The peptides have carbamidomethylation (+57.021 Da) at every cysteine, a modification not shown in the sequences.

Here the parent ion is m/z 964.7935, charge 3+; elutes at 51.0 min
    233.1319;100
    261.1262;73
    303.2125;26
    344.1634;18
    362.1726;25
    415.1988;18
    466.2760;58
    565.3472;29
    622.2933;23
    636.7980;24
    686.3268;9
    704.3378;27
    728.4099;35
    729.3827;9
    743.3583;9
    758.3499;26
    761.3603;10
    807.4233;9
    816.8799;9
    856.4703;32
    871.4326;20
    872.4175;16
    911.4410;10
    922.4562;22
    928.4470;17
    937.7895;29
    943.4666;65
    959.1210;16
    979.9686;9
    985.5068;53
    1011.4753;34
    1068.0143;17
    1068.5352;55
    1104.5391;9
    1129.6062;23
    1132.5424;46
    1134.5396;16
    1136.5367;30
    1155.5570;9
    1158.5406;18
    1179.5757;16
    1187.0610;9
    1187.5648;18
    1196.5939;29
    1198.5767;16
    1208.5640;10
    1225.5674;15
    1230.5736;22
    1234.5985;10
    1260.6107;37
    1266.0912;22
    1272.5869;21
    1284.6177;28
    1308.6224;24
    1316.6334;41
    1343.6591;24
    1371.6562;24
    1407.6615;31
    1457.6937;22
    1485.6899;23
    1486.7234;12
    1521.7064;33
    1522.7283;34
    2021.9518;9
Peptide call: M[+15.9949]LTASTHLGTENVNFQM[+15.9949]EQYVYKR [high]
Modified residues: oxidation on M1 and oxidation on M17
Chemical formula: C125H194N34O41S2
Calculated mass: 2891.3582 Da
Bond coverage: 20 of 23
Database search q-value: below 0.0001
Taxon: Nasonia vitripennis
Measured neutral mass: 2891.359 Da
What each peak is: 233.1319 is a2, 261.1262 is b2, 303.2125 is y2, 344.1634 is b3-H2O, 362.1726 is b3, 415.1988 is b4-H2O, 466.2760 is y3, 565.3472 is y4, 622.2933 is y9-NH3^2, 636.7980 is b12^2, 686.3268 is b13^2, 704.3378 is y10^2, 728.4099 is y5, 743.3583 is b14^2, 758.3499 is b7, 761.3603 is y11^2, 816.8799 is b15^2, 856.4703 is y6, 871.4326 is b8, 872.4175 is b16-NH3^2, 928.4470 is b9, 959.1210 is prec-NH3^3, 985.5068 is y7, 1011.4753 is y16^2, 1068.0143 is y17^2, 1104.5391 is y18-CH4SO^2, 1132.5424 is y8, 1136.5367 is y18^2, 1158.5406 is b11, 1187.0610 is y19^2, 1187.5648 is y19^2 M+1, 1198.5767 is y20-CH4SO^2, 1230.5736 is y20^2, 1260.6107 is y9, 1266.0912 is y21^2, 1272.5869 is b12, 1284.6177 is y22-CH4SO^2, 1316.6334 is y22^2, 1343.6591 is a13, 1371.6562 is b13, 1407.6615 is y10, 1457.6937 is a14, 1485.6899 is b14, 1521.7064 is y11, 2021.9518 is y16

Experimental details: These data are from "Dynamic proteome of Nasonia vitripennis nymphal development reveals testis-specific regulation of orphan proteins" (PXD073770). Sample from Nasonia vitripennis. The proteins had been digested by trypsin. The peptides were measured on Q Exactive HF.